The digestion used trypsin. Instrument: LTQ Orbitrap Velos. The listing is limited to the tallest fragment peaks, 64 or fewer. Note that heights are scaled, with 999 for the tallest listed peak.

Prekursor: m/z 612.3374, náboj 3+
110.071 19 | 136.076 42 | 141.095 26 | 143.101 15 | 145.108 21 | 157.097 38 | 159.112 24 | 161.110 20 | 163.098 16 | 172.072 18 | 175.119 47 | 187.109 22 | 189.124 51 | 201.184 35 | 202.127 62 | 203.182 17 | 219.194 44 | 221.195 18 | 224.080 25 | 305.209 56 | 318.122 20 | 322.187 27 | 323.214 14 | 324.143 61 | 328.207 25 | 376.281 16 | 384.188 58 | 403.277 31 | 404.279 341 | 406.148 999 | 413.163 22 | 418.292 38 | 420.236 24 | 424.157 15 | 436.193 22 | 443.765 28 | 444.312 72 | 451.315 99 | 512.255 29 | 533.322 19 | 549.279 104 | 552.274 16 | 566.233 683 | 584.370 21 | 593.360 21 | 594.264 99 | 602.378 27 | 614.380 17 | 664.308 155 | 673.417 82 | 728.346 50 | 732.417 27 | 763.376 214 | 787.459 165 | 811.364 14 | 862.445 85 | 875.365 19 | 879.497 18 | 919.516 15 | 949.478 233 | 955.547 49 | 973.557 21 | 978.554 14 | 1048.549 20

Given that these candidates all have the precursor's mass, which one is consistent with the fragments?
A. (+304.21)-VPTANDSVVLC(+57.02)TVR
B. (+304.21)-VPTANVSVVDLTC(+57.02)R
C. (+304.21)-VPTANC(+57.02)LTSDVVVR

Selected: B, (+304.21)-VPTANVSVVDLTC(+57.02)R.

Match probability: 99%
Ions assigned: 175.119 y1, 318.122 y2-NH3, 324.143 y5-NH3^2, 376.281 a1, 384.188 internal-PTAN, 404.279 b1, 436.193 y3, 549.279 y4, 584.370 b3-H2O, 602.378 b3, 664.308 y5, 673.417 b4, 763.376 y6, 787.459 b5, 862.445 y7, 949.478 y8, 955.547 b7-H2O, 973.557 b7, 1048.549 y9